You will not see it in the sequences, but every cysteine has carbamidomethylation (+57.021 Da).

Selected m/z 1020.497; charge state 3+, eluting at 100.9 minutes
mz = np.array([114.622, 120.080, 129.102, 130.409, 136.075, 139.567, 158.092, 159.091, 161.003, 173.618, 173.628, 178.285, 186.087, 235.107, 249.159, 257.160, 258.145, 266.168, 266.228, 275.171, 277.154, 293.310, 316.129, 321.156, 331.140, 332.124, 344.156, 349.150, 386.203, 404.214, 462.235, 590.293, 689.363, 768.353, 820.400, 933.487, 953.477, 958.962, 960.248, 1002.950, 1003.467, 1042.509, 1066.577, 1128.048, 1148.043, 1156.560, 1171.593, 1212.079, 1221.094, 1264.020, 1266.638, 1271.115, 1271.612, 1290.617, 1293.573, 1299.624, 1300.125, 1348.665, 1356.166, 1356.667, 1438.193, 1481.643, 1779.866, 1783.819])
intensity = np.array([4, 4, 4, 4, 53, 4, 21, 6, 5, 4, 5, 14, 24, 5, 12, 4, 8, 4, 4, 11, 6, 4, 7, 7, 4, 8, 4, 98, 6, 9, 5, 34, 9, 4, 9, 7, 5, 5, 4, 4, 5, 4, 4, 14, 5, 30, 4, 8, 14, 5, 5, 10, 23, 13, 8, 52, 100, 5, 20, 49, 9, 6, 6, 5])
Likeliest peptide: NAYIGTQGPLENTYRDFWLMVWEQK
How sure: 99%
Monoisotopic mass: 3058.4647 Da | Bond coverage: 13 of 24 | Organism: Homo sapiens | Measured neutral mass: 3058.469 Da
Identified fragments:
1300.125	y21^2 isotope
349.150	b3
136.075	imm Y
1299.624	y21^2
1356.667	y22^2 isotope
590.293	y4
1156.560	y18^2
186.087	b2
1271.612	y20^2 isotope
158.092	a2
1356.166	y22^2
1128.048	y17^2
1290.617	y21-18^2
249.159	int YI-28
275.171	y2
1271.115	y20^2
689.363	y5
404.214	y3
820.400	y6
332.124	b3-17
1212.079	y19-17^2
258.145	y2-17
316.129	int WE
933.487	y7
321.156	a3
386.203	y3-18
159.091	imm W
277.154	int YI
462.235	b4
235.107	int AY
1266.638	y9
1148.043	y18-17^2
257.160	y2-18
129.102	y1-18
331.140	b3-18
120.080	imm F
344.156	int GTQG

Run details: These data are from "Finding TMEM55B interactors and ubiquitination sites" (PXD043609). The sample was sourced from Homo sapiens. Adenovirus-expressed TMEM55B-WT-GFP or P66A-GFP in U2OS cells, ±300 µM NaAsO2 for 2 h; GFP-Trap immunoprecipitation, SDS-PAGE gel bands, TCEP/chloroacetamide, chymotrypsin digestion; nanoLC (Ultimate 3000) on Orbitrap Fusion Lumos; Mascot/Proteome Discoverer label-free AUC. Sample conditions: strain: U2OS; material: cells; genotype: overexpression of TMEM55B-GFP; extract: GFP immunoprecipitation, gel bands. Note that the data were acquired on Orbitrap Fusion Lumos with HCD fragmentation.